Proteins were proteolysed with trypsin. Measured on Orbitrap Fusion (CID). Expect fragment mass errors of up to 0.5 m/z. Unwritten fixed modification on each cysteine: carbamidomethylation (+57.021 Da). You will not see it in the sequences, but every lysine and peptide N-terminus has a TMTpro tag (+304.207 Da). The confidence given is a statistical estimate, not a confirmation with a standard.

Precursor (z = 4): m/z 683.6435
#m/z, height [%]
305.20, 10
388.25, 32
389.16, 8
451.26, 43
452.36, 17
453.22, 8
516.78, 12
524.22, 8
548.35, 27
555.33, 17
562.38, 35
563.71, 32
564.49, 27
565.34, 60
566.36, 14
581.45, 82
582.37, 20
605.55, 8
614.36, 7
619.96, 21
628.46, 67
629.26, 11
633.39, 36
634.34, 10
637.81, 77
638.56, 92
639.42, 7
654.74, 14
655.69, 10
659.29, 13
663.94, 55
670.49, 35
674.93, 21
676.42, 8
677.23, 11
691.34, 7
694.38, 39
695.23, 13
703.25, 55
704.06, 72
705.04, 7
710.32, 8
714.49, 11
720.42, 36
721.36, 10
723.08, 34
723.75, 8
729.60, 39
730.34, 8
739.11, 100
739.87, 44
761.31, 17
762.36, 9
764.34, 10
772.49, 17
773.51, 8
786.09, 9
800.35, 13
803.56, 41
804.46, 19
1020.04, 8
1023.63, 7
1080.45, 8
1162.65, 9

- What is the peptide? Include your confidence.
  * LIQLMEEIMAEKENK - 99%

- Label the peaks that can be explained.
  739.11 (b10(2+)) | 581.45 (b7(2+)) | 637.81 (b8(2+)) | 628.46 (y5(2+)) | 565.34 (y2) | 703.25 (b9(2+)) | 663.94 (y6(2+)) | 451.26 (y1) | 803.56 (b11(2+)) | 694.38 (y3) | 729.60 (y7(2+)) | 548.35 (y2-17) | 772.49 (b4) | 452.36 (y1 iso1) | 566.36 (y2 iso1) | 695.23 (y3 iso1) | 659.29 (b3) | 786.09 (y8(2+)) | 676.42 (y3-18) | 1020.04 (b12(2+)) | 773.51 (b4 iso1)